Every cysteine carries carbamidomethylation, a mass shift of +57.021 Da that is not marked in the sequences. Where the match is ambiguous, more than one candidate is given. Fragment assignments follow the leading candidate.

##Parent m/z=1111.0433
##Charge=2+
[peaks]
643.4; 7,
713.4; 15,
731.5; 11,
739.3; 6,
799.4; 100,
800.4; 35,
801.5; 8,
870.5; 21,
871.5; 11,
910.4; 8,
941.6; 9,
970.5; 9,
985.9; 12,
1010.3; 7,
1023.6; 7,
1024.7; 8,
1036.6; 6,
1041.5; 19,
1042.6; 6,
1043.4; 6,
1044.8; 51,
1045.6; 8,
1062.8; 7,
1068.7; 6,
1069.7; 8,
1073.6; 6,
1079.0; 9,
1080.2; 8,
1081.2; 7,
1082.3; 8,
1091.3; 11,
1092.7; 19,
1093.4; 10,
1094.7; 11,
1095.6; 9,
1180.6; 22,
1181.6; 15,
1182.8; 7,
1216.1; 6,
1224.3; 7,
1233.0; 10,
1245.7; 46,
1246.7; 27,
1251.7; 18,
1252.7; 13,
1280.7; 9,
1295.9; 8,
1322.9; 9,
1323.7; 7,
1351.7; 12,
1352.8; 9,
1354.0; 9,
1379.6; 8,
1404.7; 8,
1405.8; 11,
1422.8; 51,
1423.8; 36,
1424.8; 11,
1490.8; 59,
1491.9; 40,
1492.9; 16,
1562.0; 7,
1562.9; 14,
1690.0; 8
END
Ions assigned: y9 at 799.4 | y18 at 1490.8 | b18 at 1422.8 | y18+i at 1491.9 | b18+i at 1423.8 | y9+i at 800.4 | y14 at 1180.6 | y10 at 870.5 | y13-17 at 1092.7 | b13 at 1041.5 | y15 at 1251.7 | b9-18 at 713.4 | y14+i at 1181.6 | y15+i at 1252.7 | b17 at 1351.7 | b18-17 at 1405.8 | b9 at 731.5 | y11 at 941.6 | b17+i at 1352.8 | b12 at 970.5 | b16 at 1280.7 | b18-18 at 1404.7 | y21 at 1690.0 | b13-18 at 1023.6 | b8-17 at 643.4 | y25^2 at 1010.3 | y26-18^2 at 1036.6 | b13+i at 1042.6
Proposed sequence: MAGGQSGAAPAAAAPAAAPPAAGSSGR - very likely, 90%
Molecular formula: C91H149N31O32S
Matched intensity: 59%
Bond coverage: 8 of 26
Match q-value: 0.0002
Taxon: Chlamydomonas reinhardtii
Measured neutral mass: 2220.072 Da
Order taken from the database: M1-A2, G3-S6, G7-A9, P10-A12, A14-A16, P19-R27

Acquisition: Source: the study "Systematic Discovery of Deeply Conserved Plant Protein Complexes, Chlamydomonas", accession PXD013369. The biological source of the sample is Chlamydomonas reinhardtii. The sample: run type: fraction series; strain: UTEX 2337 (cell wall-less); material: whole cells; extract: nuclear extract (CelLytic PN kit); method: size exclusion fractionation (BioSep-SEC-s4000), Orbitrap Fusion; fraction: 27. For digestion, trypsin was used. Fragment m/z values are accurate only to about 0.5.